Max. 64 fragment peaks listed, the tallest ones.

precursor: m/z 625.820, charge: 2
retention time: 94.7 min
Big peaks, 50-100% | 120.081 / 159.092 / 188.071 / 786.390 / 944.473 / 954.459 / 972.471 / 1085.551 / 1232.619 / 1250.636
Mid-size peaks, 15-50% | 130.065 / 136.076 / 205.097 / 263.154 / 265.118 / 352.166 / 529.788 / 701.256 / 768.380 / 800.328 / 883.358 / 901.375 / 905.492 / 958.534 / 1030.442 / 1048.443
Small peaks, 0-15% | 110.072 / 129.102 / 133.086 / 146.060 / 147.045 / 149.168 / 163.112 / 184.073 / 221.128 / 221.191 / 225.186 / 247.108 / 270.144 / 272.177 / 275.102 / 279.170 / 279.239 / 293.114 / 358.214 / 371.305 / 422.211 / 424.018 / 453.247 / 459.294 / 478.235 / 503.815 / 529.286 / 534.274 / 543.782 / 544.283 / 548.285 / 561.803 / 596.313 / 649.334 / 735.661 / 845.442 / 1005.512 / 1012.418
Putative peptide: EYLSRHWLF
Match probability: 0.99
PTMs: none; Molecular formula: C61H83N15O14; Calculated mass: 1249.6244 Da; Bond coverage: 6 of 8; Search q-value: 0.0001; From protein: Vitamin K-dependent gamma-carboxylase (GGCX, P38435); Location: 230-238; Observed mass: 1249.625 Da
Fragment assignments:
| m/z | ion |
|---|---|
| 159.092 | immonium W |
| 1085.551 | b(8) |
| 1250.636 | parent |
| 120.081 | immonium F |
| 786.390 | b(6) |
| 972.471 | b(7) |
| 954.459 | b(7)-H2O |
| 944.473 | a(7) |
| 265.118 | a(2) |
| 958.534 | y(7) |
| 768.380 | b(6)-H2O |
| 136.076 | immonium Y |
| 293.114 | b(2) |
| 845.442 | y(6) |
| 534.274 | b(8)-H2O++ |
| 279.170 | y(2) |
| 649.334 | b(5) |
| 110.072 | immonium H |
| 275.102 | b(2)-H2O |

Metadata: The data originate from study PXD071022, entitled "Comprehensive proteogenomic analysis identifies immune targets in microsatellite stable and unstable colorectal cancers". Organism of origin: Homo sapiens. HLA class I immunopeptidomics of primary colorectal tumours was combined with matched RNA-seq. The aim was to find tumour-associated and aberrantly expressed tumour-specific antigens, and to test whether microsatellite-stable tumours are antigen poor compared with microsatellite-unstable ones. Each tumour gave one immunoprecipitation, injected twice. No enzymatic digestion preceded the measurement of these peptides. Spectrometer: Orbitrap Ascend.